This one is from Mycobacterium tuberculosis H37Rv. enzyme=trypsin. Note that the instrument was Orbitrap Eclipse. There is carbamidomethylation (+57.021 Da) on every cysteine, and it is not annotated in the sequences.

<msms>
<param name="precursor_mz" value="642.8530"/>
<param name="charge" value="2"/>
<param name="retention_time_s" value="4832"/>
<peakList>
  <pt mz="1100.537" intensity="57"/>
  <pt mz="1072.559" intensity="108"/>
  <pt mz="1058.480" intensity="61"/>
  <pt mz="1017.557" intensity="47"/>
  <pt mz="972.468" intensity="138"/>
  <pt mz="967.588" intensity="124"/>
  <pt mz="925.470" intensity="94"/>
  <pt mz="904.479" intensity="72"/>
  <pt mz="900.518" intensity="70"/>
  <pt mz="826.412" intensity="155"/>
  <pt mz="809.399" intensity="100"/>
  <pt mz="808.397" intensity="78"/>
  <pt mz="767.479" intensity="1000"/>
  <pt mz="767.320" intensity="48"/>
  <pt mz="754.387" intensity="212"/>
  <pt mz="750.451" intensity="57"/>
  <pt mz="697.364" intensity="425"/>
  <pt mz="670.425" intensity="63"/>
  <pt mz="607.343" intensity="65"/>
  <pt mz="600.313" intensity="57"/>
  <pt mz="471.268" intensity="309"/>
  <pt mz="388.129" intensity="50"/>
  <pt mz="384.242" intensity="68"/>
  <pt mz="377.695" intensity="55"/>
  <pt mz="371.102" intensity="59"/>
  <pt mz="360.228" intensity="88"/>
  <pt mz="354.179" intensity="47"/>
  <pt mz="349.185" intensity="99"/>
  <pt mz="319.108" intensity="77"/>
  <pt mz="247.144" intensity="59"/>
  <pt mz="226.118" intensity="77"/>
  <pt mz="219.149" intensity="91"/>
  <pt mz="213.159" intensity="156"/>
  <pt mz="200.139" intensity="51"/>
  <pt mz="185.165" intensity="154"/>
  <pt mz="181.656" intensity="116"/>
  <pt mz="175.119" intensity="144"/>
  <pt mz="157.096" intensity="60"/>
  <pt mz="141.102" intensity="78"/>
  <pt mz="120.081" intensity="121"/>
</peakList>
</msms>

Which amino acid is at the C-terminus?
Arginine (R)

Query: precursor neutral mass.
1283.691 Da [(m/z − 1.00728) × 2].

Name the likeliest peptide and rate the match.
LVFVEPPDAAAR, 99%

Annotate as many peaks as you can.
  120.081 immonium F
  175.119 y1
  185.165 a2
  213.159 b2
  349.185 y7^2
  360.228 b3
  600.313 y6
  697.364 y7
  808.397 y8-H2O
  826.412 y8
  925.470 y9

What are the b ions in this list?
b2 and b3.

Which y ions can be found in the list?
y1, y6, y7, y8 and y9.

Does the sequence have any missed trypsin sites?
Count: 0.